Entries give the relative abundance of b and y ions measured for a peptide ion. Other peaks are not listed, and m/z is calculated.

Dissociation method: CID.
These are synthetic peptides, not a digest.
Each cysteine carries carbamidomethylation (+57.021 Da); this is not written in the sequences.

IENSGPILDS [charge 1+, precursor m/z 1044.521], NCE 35
544.298 180 y5
598.283 10 b6
601.319 150 y6
688.351 80 y7
711.367 180 b7
802.394 240 y8
824.451 290 b8
931.437 30 y9
939.478 999 b9

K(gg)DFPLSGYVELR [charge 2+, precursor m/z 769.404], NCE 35
288.203 100 y2
358.172 190 b2
412.219 10 y7^2
417.246 110 y3
430.219 30 b7^2
468.761 10 y8^2
505.241 380 b3
516.314 110 y4
517.287 40 y9^2
561.285 20 b9^2
590.822 120 y10^2
602.293 30 b4
625.806 20 b10^2
679.377 80 y5
682.348 30 b11^2
715.377 160 b5
736.399 260 y6
802.409 90 b6
823.431 260 y7
859.431 50 b7
936.515 70 y8
1022.494 80 b8
1033.568 999 y9
1121.563 100 b9
1180.636 410 y10
1250.605 80 b10
1295.663 50 y11
1363.689 50 b11

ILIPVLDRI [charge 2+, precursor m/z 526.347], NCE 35
227.175 330 b2
340.259 280 b3
356.721 100 y6^2
403.230 20 y3
413.263 210 y7^2
437.312 20 b4
460.800 150 b8^2
469.805 80 y8^2
516.314 40 y4
536.381 10 b5
615.382 20 y5
649.465 30 b6
712.435 999 y6
825.519 150 y7
920.593 20 b8

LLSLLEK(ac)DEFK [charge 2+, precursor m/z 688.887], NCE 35
227.175 110 b2
294.181 110 y2
314.207 140 b3
423.224 70 y3
427.292 130 b4
475.745 70 y7^2
538.251 350 y4
540.376 210 b5
575.803 290 y9^2
632.345 60 y10^2
669.418 140 b6
708.356 420 y5
837.399 999 y6
839.524 150 b7
950.483 679 y7
954.551 110 b8
1063.567 200 y8
1083.593 140 b9
1150.599 869 y9
1230.662 130 b10
1263.683 20 y10

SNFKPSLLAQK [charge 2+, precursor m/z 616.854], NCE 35
202.082 100 b2
275.171 20 y2
331.169 20 b6^2
346.208 60 y3
349.151 110 b3
442.782 60 y8^2
444.253 20 b8^2
459.293 50 y4
477.246 40 b4
479.771 10 b9^2
516.316 80 y9^2
543.801 10 b10^2
572.377 30 y5
573.338 70 y10^2
574.298 30 b5
659.409 20 y6
661.330 10 b6
756.461 999 y7
774.414 40 b7
884.556 110 y8
887.499 70 b8
958.536 90 b9
1031.625 60 y9
1086.594 70 b10

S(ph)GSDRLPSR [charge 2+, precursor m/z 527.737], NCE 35
175.119 50 y1
262.151 20 y2
314.698 769 y5^2
359.204 689 y3
372.212 999 y6^2
427.086 30 b4
444.238 599 y8^2
472.288 170 y4
583.187 100 b5
628.389 30 y5
696.271 450 b6
743.416 30 y6
880.356 40 b8